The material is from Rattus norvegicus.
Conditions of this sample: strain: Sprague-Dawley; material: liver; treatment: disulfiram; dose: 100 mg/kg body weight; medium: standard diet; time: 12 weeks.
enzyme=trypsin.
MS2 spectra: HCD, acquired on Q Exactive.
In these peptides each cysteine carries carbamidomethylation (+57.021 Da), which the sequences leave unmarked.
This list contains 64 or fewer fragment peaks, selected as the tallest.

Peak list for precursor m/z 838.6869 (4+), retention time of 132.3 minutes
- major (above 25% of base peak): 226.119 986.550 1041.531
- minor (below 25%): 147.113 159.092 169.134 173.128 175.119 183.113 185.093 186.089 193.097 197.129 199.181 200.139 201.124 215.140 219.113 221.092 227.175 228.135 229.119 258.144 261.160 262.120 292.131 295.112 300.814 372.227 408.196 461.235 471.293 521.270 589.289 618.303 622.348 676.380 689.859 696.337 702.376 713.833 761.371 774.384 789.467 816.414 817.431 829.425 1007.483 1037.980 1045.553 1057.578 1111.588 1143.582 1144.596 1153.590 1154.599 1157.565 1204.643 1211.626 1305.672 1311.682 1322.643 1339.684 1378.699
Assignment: NLTQQLHTTCQTLLFNVQGLPQNIQDQAK - 0.90
Modifications: only the fixed ones; Calculated monoisotopic mass: 3350.7041 Da; Matched intensity: 37%; Stretches of unproven order: N1-L2, T3-T12, L13-V17, D26-A28
Fragment annotation: y1+ (147.113), a2+ (200.139), y2-NH3+ (201.124), b2+ (228.135), y4+ (461.235), y9++ (521.270), y5+ (589.289), y6+ (702.376), b12++ (713.833), b13-H2O++ (761.371), y7+ (816.414), b7-H2O+ (817.431), y9+ (1041.531), y10+ (1154.599), b21++ (1204.643), y11+ (1211.626), y12+ (1339.684)